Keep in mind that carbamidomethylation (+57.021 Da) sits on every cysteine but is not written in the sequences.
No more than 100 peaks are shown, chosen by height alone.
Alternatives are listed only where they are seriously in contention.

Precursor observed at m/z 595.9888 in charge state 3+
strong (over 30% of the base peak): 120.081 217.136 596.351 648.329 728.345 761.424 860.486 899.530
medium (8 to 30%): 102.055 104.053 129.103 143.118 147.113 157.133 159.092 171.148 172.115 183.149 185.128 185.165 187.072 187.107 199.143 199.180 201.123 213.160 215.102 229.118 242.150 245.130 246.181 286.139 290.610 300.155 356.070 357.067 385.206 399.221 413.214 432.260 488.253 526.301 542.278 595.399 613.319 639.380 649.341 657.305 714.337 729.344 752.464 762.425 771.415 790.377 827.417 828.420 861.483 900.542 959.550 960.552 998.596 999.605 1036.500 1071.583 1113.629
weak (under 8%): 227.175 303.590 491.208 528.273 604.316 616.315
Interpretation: VDAVIDDVVVLSEWVK (90%)
Formula: C82H132N18O26 | Precursor error: -6.4 ppm | Explained intensity: 38% | Backbone bonds with an ion: 12 of 15 | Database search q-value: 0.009 | Observed mass: 1784.945 Da | Order not fixed by the main ion series: V1-D2, I5-D6, S12-E13
Ions assigned:
- 102.055: E immonium
- 129.103: y1-H2O
- 147.113: y1
- 159.092: W immonium
- 187.107: a2
- 215.102: b2
- 246.181: y2
- 286.139: b3
- 385.206: b4
- 399.221: internal DAVI
- 432.260: y3
- 613.319: b6
- 648.329: y5
- 728.345: b7
- 729.344: b7 13C
- 761.424: y6
- 762.425: y6 13C
- 827.417: b8
- 828.420: b8 13C
- 860.486: y7
- 861.483: y7 13C
- 959.550: y8
- 960.552: y8 13C

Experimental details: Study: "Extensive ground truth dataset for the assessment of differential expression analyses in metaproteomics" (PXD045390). Enzyme: trypsin. Acquisition: HCD on Orbitrap Exploris 480.